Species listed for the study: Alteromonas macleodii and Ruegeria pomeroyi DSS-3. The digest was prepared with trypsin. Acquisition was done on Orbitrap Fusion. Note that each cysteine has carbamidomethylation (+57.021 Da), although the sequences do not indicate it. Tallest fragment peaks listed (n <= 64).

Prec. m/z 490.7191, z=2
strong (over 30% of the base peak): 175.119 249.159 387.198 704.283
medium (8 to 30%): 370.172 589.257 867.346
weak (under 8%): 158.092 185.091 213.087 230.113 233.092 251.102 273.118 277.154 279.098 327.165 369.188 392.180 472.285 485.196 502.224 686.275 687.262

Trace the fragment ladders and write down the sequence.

Since the precursor at m/z 490.7191 has charge 2+, its neutral mass is 979.424 Da.

The y series goes from the C-terminus, and its starting value is water plus a proton (19.018):
y1 175.119: +156.101 = R
y3 387.198: +212.079 = a gap (could be D + P, in either order)
y4 502.224: +115.026 = D
y5 589.257: +87.033 = S
y6 704.283: +115.026 = D
y7 867.346: +163.063 = Y
The last y ion falls 113.08 short of MH+, which corresponds to L/I

Beginning at a proton (1.007), read the b ions from the N-terminus:
b2 277.154: +276.147 = a gap (could be L/I + Y, in either order)
b3 392.180: +115.026 = D

What the steps support is LYDSD{212.079}R; they leave the rest open. L is written for L/I.

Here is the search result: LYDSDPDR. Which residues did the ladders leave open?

The gap of 212.079 is PD, calculated 212.080.
Calculated mass 979.425 Da; observed 979.424 Da.

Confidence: 99%
Marked peaks:
m/z 158.09: y1-NH3
m/z 175.12: y1
m/z 185.09: internal-DP-CO
m/z 213.09: internal-DP
m/z 249.16: a2
m/z 251.10: internal-YD-CO
m/z 273.12: y2-NH3
m/z 277.15: b2
m/z 279.10: internal-YD
m/z 369.19: y3-H2O
m/z 370.17: y3-NH3
m/z 387.20: y3
m/z 392.18: b3
m/z 485.20: y4-NH3
m/z 502.22: y4
m/z 589.26: y5
m/z 686.28: y6-H2O
m/z 687.26: y6-NH3
m/z 704.28: y6
m/z 867.35: y7